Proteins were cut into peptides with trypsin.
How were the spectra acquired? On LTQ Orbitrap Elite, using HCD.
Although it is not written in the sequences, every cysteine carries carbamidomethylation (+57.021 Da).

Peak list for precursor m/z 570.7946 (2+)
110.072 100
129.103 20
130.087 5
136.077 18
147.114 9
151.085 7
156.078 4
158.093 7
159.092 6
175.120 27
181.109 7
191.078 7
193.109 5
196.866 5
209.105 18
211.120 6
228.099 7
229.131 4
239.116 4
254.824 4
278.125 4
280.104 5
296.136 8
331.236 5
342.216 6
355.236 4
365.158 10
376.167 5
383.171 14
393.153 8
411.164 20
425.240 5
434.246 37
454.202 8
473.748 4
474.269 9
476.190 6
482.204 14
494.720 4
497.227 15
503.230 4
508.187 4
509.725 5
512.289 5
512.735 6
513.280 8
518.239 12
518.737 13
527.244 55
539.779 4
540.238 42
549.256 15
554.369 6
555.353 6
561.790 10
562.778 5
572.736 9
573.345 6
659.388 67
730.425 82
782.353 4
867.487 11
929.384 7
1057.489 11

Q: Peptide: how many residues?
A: Length: 12 residues.

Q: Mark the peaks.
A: 110.072 [immonium H], 158.093 [y1-17], 175.120 [y1], 181.109 [internal HA-28], 209.105 [internal HA], 211.120 [internal TH-28], 229.131 [y2-17], 239.116 [internal TH], 278.125 [internal GTH-18], 296.136 [internal GTH], 342.216 [y3-17], 383.171 [a4], 393.153 [b4-18], 411.164 [b4], 425.240 [y9-18^2+], 434.246 [y9^2+], 482.204 [b5], 513.280 [y11^2+], 561.790 [precursor-18^2+], 659.388 [y7], 730.425 [y8], 782.353 [b9], 867.487 [y9]

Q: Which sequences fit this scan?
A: DGTHASGGVLAR (near certain, 99%)

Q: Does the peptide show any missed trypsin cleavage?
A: There are none.